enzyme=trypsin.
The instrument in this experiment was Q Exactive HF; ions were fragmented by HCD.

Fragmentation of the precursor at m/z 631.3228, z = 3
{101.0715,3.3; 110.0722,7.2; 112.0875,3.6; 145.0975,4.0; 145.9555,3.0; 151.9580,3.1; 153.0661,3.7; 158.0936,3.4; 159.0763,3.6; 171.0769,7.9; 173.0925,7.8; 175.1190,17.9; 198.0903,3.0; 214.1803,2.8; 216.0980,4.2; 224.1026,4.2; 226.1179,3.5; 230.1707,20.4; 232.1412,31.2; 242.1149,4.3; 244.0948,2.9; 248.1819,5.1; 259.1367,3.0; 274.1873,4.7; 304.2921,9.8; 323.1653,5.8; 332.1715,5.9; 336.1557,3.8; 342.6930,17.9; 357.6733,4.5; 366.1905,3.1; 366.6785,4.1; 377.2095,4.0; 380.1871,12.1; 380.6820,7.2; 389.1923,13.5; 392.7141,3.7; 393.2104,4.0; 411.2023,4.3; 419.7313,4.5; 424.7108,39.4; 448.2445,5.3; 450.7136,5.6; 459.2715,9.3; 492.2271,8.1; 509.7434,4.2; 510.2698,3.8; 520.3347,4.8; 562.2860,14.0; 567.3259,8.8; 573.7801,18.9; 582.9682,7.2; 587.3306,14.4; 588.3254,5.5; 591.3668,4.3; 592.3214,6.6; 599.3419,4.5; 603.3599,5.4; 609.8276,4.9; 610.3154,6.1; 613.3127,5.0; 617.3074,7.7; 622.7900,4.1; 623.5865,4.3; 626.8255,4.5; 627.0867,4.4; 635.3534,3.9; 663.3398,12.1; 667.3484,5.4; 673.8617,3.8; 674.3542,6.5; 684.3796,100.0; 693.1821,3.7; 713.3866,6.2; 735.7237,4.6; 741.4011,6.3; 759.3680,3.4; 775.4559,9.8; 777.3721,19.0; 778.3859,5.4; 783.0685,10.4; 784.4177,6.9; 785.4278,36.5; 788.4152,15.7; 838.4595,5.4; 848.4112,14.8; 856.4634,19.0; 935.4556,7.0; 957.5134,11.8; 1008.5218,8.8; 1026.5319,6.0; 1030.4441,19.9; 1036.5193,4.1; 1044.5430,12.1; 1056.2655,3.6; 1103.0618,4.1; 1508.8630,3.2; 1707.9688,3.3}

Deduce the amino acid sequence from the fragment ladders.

The 3+ precursor ion, m/z 631.3228, has neutral mass 1890.947 Da.

Stepping through the y ions from the C-terminus, beginning from water plus a proton (19.018):
y1 175.1190: +156.1012 = R
y2 274.1873: +99.0683 = V
y4 459.2715: +185.0842 = a gap that may be A + N, or G + Q (this step gives no order)
y5 587.3306: +128.0591 = Q
y6 684.3796: +97.0490 = P
y7 785.4278: +101.0482 = T
y8 856.4634: +71.0356 = A
y9 957.5134: +101.0500 = T
y10 1044.5430: +87.0296 = S
Mass difference, last y ion to MH+: 847.41 = a gap that this step does not resolve

In the b series, reading runs from the N-terminus and begins at a proton (1.007):
b1 377.2095: +376.2022 = M(+15.99) with the terminal +229.16
b2 448.2445: +71.0350 = A
b3 562.2860: +114.0415 = N
b4 663.3398: +101.0538 = T
b5 777.3721: +114.0323 = N
b6 848.4112: +71.0391 = A
b7 935.4556: +87.0444 = S

These steps get as far as [TMT6plex]-M[Oxidation]ANTNASTATPQ<185.0842>VR, leaving the gaps open.

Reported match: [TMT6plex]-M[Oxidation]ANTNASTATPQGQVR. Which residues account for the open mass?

The gap of 185.0842 is GQ, calculated 185.080.
The peptide's calculated mass is 1890.942 Da.

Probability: 0.99
Peak labels: {"y1": 175.12, "y2": 274.19, "y4": 459.27, "y5": 587.33, "y6": 684.38, "y6^2+": 342.69, "y7": 785.43, "y8": 856.46, "y9": 957.51, "y10": 1044.54, "b1": 377.21, "b2": 448.24, "b3": 562.29, "b4": 663.34, "b5": 777.37, "b6": 848.41, "b7": 935.46, "y1-NH3": 158.09, "y6-NH3": 667.35, "y8-H2O": 838.46, "y8-H2O^2+": 419.73, "y10-H2O": 1026.53, "b5-H2O": 759.37, "b6-CH4SO": 784.42, "TA-CO internal": 145.10, "AS internal": 159.08, "TA internal": 173.09, "NT internal": 216.10, "PQ internal": 226.12, "PQGQ internal": 411.20, "PQGQV internal": 510.27, "imm Q": 101.07, "imm R-NH3": 112.09, "tag ion": 230.17}